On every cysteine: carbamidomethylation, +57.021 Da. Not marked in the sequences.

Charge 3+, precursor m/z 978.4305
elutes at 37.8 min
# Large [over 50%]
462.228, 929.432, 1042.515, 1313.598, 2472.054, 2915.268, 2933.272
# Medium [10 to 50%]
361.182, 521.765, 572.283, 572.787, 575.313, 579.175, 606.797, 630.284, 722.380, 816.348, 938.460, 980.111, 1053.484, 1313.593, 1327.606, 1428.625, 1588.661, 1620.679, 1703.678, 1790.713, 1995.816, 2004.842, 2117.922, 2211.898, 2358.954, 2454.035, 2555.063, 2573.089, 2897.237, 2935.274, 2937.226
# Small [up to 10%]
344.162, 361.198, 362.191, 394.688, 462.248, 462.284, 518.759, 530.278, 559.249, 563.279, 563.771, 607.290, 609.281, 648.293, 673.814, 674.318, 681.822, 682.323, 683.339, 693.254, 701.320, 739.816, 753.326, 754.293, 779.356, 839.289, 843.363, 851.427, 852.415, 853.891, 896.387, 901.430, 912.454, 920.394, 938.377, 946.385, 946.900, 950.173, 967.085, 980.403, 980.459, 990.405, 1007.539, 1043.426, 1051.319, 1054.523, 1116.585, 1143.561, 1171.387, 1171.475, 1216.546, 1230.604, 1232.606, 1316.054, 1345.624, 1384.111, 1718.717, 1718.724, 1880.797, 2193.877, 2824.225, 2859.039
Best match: RTDADAADLITSDCDPYDSEFITGER - 0.99
Modified residues: only the fixed ones; Precursor mass error: +1.0 ppm; Intensity explained: 76%; Bond coverage: 19 of 25; Protein: Isocitrate lyase (aceA, P0A9G6); Measured neutral mass: 2932.270 Da; Cleavage: one end was not made by the enzyme
Fragment assignments:
- y3+, 361.182
- y4+, 462.228
- b10++, 521.765
- b5+, 559.249
- b11-H2O++, 563.279
- b11-NH3++, 563.771
- b11++, 572.283
- b11++ isotope, 572.787
- y5+, 575.313
- b12-H2O++, 606.797
- b12-NH3++, 607.290
- b6+, 630.284
- y11-H2O++, 648.293
- b7+, 701.320
- y6+, 722.380
- b14++, 753.326
- b8+, 816.348
- y7+, 851.427
- a9+, 901.430
- b9+, 929.432
- y8+, 938.460
- y16++, 946.385
- b10+, 1042.515
- y9+, 1053.484
- b11+, 1143.561
- b21-NH3++, 1171.475
- y10+, 1216.546
- b12+, 1230.604
- y11+, 1313.598
- b13-H2O+, 1327.606
- b13+, 1345.624
- y12+, 1428.625
- y13+, 1588.661
- b15+, 1620.679
- y14+, 1703.678
- y15+, 1790.713
- b17+, 1880.797
- b18+, 1995.816
- y17+, 2004.842
- y18+, 2117.922
- b20-H2O+, 2193.877
- b20+, 2211.898
- b21+, 2358.954
- b22-H2O+, 2454.035
- b22+, 2472.054
- b23-H2O+, 2555.063
- b23+, 2573.089
- precursor+, 2933.272

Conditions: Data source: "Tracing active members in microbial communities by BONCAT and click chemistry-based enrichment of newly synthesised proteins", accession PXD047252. The study covers Saccharomyces cerevisiae and Escherichia coli str. K-12 substr. W3110. Sample conditions: extract: newly synthesised protein eluate (amino acid-blocked streptavidin beads). The sample was digested using trypsin. MS instrument: Bruker Daltonics timsTOF series.